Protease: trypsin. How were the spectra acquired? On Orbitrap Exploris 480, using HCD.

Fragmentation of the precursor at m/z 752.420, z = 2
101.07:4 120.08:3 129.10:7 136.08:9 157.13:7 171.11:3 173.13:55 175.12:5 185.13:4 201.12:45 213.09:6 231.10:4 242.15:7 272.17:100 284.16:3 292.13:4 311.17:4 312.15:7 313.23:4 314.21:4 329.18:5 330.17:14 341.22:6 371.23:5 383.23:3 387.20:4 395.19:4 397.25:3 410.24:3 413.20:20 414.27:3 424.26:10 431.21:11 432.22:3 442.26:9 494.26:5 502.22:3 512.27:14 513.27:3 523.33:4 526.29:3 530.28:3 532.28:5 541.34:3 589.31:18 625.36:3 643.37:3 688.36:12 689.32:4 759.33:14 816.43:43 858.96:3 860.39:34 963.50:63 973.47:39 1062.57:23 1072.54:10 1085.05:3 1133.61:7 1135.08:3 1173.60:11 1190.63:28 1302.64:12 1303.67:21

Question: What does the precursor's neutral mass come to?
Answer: That works out to 1502.825 Da: (m/z − 1.00728) × 2.

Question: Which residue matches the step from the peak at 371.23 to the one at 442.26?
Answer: They sit 71.03 apart, and that matches alanine (A) (residue mass 71.04).

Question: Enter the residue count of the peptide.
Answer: A total of 16 residues.

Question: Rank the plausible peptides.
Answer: TVIGAVFGAVGTAGQR
ID confidence: 0.99
Lower-ranked matches: none in contention

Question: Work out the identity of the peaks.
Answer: 101.07 -> immonium Q, 120.08 -> immonium F, 171.11 -> internal IG, 173.13 -> a2, 175.12 -> y1, 201.12 -> b2, 242.15 -> internal IGA, 314.21 -> b3, 329.18 -> internal AVGT, 341.22 -> internal VIGA, 371.23 -> b4, 414.27 -> a5, 424.26 -> b5-H2O, 442.26 -> b5, 523.33 -> b6-H2O, 532.28 -> y5, 541.34 -> b6, 589.31 -> y6, 816.43 -> y9, 963.50 -> y10, 1062.57 -> y11, 1133.61 -> y12, 1173.60 -> y13-NH3, 1190.63 -> y13

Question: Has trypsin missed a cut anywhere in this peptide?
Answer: No missed sites.

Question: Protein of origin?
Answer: aldehyde dehydrogenase (NAD(+)) (Celly_1128, F0RFK8, Cellulophaga lytica), residues 287 to 302.

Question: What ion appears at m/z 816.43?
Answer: m/z: 816.43 | Ion: y9 | Description: the last 9 residues (GAVGTAGQR), charge 1+